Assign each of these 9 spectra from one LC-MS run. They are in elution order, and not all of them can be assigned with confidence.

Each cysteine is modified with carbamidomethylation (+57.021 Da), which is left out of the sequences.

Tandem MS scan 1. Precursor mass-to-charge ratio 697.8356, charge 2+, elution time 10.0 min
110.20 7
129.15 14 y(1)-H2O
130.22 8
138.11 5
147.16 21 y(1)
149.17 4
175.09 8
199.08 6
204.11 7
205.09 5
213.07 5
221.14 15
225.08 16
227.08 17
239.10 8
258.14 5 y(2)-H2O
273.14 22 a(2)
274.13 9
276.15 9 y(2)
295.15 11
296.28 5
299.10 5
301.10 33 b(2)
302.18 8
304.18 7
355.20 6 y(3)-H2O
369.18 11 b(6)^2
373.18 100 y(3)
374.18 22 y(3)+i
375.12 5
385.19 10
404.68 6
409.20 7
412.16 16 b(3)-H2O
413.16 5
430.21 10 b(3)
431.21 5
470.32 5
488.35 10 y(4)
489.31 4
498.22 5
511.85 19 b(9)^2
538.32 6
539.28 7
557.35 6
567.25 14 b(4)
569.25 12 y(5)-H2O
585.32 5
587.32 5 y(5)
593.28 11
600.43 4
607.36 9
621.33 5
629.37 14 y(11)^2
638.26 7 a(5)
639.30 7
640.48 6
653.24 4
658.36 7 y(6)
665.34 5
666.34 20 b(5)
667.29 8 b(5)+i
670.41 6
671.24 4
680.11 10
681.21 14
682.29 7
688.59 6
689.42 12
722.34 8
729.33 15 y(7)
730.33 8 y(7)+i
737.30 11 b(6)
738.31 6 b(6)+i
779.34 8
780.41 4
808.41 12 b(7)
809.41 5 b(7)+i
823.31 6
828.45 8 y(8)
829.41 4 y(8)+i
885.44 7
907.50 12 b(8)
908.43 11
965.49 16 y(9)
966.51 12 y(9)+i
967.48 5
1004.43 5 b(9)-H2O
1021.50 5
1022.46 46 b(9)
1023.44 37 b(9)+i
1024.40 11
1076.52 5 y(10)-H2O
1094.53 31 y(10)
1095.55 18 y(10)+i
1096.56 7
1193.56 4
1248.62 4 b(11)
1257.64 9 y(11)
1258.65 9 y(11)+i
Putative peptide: HYQ[Deamidated]HVAAVDPEK
Probability correct: 0.99
Precursor neutral mass: 1393.657 Da

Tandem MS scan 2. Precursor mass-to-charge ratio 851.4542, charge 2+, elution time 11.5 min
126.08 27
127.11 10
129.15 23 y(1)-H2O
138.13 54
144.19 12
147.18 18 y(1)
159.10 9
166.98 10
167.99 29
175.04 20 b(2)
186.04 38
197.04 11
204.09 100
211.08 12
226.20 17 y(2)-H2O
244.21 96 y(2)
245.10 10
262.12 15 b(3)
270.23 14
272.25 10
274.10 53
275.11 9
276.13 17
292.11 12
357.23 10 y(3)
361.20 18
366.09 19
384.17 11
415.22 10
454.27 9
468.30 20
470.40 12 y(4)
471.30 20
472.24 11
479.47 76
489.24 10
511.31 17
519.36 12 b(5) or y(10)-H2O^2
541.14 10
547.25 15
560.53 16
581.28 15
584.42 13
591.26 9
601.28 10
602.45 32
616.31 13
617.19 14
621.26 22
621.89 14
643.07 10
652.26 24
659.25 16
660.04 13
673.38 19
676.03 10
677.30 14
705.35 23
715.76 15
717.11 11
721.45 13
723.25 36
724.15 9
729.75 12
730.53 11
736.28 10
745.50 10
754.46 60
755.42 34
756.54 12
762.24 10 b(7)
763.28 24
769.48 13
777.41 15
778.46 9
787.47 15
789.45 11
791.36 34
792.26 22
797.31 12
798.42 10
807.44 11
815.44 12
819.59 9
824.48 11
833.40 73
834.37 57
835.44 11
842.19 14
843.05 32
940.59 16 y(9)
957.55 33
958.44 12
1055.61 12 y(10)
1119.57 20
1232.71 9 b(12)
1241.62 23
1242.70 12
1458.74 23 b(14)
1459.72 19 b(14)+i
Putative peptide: SSSQEKN[Deamidated]GKGEVIIPK
Probability correct: 0.98
Precursor neutral mass: 1700.894 Da

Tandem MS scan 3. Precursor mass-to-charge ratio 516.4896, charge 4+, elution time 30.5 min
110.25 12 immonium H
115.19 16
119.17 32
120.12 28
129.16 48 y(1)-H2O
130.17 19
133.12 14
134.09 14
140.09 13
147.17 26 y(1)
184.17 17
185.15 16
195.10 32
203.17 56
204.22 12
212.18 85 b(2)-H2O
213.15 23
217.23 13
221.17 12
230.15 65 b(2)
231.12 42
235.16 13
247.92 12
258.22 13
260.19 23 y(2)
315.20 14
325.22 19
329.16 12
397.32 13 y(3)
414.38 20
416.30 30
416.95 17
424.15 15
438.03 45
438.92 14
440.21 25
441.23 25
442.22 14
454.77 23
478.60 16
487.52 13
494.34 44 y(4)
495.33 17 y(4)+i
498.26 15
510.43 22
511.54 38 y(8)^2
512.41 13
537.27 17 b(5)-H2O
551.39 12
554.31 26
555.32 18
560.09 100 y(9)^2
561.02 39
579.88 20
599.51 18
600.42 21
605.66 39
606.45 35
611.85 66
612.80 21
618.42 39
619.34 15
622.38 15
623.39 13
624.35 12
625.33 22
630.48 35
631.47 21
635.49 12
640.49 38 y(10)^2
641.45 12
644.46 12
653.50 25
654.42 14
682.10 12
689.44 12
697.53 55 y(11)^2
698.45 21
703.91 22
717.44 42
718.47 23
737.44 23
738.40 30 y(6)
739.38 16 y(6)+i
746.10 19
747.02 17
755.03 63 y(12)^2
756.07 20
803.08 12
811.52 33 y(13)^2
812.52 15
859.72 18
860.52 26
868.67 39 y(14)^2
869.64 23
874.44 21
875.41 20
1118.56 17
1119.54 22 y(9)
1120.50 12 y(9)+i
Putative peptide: TQPN[Deamidated]LDNCPFHDQ[Deamidated]PHLK
Probability correct: 0.30
Lower-ranked matches: TQPNLDNCPFHDQ[Deamidated]PHLK picked at isotope +1 - 0.25; TQPNLDN[Deamidated]CPFHDQ[Deamidated]PHLK - 0.20; TQPNLDN[Deamidated]CPFHDQPHLK picked at isotope +1 - 0.10
Precursor neutral mass: 2061.929 Da

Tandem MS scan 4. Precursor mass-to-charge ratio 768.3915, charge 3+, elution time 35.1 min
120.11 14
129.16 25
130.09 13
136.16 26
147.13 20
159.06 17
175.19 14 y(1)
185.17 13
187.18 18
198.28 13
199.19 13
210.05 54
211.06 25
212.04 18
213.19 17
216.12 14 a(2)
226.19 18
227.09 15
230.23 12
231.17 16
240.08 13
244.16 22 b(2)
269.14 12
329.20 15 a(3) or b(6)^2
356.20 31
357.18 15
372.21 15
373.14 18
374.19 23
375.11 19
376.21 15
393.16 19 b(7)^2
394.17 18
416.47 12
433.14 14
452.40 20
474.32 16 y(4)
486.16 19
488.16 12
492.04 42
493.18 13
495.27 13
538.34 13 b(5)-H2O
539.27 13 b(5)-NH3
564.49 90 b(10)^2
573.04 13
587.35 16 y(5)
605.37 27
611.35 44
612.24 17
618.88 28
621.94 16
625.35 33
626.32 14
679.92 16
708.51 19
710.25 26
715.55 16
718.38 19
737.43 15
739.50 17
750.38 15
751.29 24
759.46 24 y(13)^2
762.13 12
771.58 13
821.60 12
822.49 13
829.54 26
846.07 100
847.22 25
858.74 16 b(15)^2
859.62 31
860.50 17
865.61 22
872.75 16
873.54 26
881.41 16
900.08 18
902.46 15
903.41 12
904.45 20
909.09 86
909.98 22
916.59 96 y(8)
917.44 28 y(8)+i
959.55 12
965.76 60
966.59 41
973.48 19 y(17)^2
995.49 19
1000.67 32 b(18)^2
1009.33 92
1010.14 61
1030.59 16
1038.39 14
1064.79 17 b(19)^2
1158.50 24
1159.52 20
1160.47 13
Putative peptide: QDIKATQQNTEEELSLGNKR picked at isotope +1
Probability correct: 0.90
Precursor neutral mass: 2302.153 Da (M+1 peak)

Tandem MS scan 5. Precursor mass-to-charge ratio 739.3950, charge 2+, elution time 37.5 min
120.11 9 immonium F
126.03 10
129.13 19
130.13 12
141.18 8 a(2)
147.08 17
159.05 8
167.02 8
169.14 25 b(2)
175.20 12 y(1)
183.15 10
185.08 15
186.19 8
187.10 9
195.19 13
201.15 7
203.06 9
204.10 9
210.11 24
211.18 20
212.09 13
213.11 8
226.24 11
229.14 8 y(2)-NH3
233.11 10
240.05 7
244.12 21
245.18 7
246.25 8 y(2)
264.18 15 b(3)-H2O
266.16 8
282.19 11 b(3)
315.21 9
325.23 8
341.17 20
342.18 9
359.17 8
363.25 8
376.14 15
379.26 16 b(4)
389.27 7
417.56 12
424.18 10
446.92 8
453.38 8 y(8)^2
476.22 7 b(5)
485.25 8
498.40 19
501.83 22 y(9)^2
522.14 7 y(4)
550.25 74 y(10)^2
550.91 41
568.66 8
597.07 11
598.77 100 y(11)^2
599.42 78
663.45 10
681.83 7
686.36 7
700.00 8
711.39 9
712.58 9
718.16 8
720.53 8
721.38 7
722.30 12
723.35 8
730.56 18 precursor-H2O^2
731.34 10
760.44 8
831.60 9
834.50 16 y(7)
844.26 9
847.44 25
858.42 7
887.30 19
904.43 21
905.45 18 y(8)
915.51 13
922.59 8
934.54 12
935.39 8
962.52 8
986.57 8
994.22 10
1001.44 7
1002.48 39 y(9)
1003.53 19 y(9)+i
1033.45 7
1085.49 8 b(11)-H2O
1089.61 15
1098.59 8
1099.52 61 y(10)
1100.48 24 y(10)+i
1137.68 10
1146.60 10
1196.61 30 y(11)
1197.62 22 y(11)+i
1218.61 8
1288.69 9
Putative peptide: APLPPPAPSQFQ[Deamidated]AR
Probability correct: 0.90
Lower-ranked matches: APLPPPAPSQ[Deamidated]FQAR - 0.10
The fragments leave the site open.
Precursor neutral mass: 1476.775 Da

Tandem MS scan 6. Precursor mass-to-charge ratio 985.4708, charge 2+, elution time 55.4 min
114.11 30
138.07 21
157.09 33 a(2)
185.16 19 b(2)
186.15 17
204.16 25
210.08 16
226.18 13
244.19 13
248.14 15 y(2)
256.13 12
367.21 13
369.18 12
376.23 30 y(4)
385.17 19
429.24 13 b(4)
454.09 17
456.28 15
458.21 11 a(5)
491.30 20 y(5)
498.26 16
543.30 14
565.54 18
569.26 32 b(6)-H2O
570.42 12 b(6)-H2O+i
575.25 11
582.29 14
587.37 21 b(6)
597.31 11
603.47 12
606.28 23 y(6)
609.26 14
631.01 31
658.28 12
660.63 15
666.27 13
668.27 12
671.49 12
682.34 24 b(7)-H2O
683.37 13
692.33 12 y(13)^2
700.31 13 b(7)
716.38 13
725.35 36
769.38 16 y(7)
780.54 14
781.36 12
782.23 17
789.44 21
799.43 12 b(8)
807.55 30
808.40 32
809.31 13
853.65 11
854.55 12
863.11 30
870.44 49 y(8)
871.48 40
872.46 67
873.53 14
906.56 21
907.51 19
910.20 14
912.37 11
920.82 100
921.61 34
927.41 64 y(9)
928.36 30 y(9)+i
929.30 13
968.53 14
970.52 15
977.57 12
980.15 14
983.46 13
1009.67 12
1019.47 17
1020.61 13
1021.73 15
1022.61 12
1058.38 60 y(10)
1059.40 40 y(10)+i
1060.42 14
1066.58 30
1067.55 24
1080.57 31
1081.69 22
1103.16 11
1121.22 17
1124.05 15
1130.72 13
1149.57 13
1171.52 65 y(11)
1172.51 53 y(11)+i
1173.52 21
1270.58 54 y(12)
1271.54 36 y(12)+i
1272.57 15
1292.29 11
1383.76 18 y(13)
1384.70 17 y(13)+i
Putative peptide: AIQ[Deamidated]DGTIVLMGTYDDGATK
Probability correct: 0.95
Precursor neutral mass: 1968.927 Da

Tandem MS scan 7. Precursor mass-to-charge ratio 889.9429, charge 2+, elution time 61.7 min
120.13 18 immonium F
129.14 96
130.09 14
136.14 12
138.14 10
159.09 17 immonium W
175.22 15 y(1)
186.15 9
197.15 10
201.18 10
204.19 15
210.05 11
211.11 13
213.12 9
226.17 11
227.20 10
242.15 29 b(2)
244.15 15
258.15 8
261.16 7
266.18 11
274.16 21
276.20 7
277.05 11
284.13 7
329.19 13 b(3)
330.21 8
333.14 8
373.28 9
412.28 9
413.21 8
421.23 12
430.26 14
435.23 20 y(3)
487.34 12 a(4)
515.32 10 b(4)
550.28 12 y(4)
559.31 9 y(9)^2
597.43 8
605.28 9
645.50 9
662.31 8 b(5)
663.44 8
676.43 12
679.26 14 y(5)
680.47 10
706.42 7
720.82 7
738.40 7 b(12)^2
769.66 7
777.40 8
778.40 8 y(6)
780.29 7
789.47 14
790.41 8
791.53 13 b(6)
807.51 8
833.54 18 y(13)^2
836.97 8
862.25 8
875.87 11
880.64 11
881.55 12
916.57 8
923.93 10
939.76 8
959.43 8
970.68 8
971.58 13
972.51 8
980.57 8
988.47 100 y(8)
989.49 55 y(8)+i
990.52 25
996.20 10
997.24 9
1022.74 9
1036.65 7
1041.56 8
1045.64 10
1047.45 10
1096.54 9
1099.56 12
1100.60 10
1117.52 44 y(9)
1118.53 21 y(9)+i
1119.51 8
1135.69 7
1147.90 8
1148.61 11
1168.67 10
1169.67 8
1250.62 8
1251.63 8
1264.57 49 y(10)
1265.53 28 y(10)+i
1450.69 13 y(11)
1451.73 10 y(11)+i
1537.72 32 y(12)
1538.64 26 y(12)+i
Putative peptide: LKSWFEPLVEDMQ[Deamidated]R
Probability correct: 0.98
Precursor neutral mass: 1777.871 Da

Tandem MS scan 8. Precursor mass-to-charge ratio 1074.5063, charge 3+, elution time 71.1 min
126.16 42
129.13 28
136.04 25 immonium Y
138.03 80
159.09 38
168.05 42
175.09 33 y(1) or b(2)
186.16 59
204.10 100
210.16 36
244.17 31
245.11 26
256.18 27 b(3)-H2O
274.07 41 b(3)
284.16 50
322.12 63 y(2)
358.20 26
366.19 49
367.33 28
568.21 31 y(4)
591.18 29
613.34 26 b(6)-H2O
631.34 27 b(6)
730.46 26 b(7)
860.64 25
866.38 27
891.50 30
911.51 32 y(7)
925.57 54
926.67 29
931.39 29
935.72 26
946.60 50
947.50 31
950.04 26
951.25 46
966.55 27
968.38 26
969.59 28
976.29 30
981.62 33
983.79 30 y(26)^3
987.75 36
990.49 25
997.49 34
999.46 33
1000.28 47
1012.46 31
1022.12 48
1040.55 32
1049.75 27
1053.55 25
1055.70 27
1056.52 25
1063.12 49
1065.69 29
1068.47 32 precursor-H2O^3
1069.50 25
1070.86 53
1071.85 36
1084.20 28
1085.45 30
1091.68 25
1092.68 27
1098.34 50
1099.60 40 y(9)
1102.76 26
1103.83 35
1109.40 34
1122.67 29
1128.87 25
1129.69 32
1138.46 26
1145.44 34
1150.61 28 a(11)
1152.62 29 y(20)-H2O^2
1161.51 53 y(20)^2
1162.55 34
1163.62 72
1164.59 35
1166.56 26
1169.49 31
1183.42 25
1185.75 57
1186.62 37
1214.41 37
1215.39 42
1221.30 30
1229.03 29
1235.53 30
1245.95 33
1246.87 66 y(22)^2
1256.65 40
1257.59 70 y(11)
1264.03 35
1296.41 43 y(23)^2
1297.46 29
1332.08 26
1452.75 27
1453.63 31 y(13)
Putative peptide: SSVDELVGIDYSLM[Oxidation]KDPVASTSN[Deamidated]LDMDFR
Probability correct: 0.45
Lower-ranked matches: SSVDELVGIDYSLM[Oxidation]KDPVASTSNLDMDFR picked at isotope +1 - 0.35; something unlisted - 0.20
A deamidated peptide is hard to tell from a heavier isotope of the unmodified one.
Precursor neutral mass: 3220.497 Da

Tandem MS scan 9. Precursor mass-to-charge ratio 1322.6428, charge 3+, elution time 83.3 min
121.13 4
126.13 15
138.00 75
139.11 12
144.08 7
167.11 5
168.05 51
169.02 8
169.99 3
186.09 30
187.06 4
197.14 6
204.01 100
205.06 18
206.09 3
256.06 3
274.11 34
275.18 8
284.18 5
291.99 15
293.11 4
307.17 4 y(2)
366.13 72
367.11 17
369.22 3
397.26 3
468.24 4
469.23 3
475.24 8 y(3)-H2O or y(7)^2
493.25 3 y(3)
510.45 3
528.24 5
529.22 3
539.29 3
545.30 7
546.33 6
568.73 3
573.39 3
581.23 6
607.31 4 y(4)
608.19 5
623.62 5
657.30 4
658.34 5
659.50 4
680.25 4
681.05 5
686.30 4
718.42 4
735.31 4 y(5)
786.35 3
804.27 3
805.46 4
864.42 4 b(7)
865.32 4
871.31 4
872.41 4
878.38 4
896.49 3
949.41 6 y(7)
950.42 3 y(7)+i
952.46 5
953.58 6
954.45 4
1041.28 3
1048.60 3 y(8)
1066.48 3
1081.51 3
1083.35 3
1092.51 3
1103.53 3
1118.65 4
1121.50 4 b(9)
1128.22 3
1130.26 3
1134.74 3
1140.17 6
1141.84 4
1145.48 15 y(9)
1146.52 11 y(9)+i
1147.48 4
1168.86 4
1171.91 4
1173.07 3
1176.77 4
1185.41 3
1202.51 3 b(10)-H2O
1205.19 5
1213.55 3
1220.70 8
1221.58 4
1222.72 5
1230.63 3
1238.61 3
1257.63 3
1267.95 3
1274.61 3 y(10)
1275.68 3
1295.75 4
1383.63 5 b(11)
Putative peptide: EGILQYCQEVYPELQITNVVEANQ[Deamidated]PVTIQNWCK picked at isotope +1
Probability correct: 0.60
Lower-ranked matches: EGILQYCQEVYPELQ[Deamidated]ITNVVEANQPVTIQNWCK picked at isotope +1 - 0.30
Precursor neutral mass: 3964.907 Da (M+1 peak)

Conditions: Sample organism: Homo sapiens. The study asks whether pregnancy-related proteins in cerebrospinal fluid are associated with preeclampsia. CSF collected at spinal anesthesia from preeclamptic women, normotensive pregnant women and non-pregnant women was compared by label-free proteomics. Experimental condition: material: cerebrospinal fluid. Proteolysis was carried out with trypsin. Instrument used: Orbitrap Fusion Lumos. Fragmentation used: HCD. MS2 resolution: low (0.5 m/z tolerance).